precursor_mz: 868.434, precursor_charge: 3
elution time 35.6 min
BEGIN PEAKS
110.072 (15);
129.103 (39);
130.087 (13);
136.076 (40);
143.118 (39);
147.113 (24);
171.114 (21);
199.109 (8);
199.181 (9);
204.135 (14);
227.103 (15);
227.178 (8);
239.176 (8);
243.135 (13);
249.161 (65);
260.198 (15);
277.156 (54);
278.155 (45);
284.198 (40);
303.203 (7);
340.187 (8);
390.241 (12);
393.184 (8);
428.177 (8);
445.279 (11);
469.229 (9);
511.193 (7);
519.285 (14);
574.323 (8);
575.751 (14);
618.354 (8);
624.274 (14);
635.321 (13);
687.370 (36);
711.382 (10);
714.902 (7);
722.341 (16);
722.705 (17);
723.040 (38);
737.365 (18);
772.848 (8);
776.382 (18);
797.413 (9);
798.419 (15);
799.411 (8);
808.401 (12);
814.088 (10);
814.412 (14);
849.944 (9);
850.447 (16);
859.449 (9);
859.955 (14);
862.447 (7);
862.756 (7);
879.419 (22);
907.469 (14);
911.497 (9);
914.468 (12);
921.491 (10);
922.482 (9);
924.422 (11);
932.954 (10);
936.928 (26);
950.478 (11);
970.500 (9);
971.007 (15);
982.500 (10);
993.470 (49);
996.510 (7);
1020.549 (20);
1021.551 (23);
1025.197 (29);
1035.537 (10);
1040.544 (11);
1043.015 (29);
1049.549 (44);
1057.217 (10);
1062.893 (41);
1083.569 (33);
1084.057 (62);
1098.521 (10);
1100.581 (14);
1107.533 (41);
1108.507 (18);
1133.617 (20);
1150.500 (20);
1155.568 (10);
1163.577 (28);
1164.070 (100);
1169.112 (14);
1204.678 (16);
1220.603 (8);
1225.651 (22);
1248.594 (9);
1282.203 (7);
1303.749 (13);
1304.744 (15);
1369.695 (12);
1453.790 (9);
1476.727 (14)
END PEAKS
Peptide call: YLLEVLDNVTRHPESDLSEDMK (secure)
Mods: none | Molecular formula: C112H179N29O40S | Theoretical neutral mass: 2602.2585 Da | Cleavages seen: 12 of 21 | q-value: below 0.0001 | Protein match: Pyruvate carboxylase (DVU_1834, Q72B06) | Protein positions: 909-930 | Measured neutral mass: 2602.280 Da
Peak annotations: {"y(20)++": 1164.070, "a(2)": 249.161, "b(2)": 277.156, "y(17)++": 993.470, "y(2)": 278.155, "y(19)++": 1107.533, "imm(Y)": 136.076, "y(1)-H2O": 129.103, "y(18)++": 1043.015, "b(20)++": 1163.577, "y(16)++": 936.928, "y(1)": 147.113, "y(15)++": 879.419, "y(10)": 1150.500, "y(20)+++": 776.382, "y(6)": 722.341, "imm(H)": 110.072, "y(10)++": 575.751, "b(4)": 519.285, "y(1)-NH3": 130.087, "b(3)": 390.241, "y(19)-H2O++": 1098.521, "b(16)-NH3++": 932.954, "y(20)-NH3++": 1155.568, "b(12)": 1453.790, "y(3)": 393.184, "b(5)": 618.354, "y(21)++": 1220.603, "prec-NH3+++": 862.756}
Likely co-fragmented peptide: GLILSNDGHILAVPELEAEKTDLELSHEAAVGK/4 at m/z 867.97, with b(2) 171.114, y(2) 204.135, b(3) 284.198, y(3) 303.203, y(5) 445.279, y(6) 574.323, y(7) 711.382, y(8) 798.419, b(9) 907.469, y(9) 911.497, b(10) 1020.549, y(10) 1040.544, b(12) 1204.678, b(13) 1303.749

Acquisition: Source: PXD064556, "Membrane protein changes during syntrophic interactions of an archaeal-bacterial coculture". The study's record names Nitratidesulfovibrio vulgaris str. Hildenborough and Methanococcus maripaludis S2. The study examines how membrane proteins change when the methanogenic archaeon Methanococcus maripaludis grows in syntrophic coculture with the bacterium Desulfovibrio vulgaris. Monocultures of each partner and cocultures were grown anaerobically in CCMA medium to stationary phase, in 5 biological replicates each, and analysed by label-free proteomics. The sample: material: whole cells; medium: CCMA medium, anaerobic, 37 °C; time: stationary phase. The digesting enzyme was trypsin. How were the spectra acquired? On Orbitrap Exploris 480, using HCD.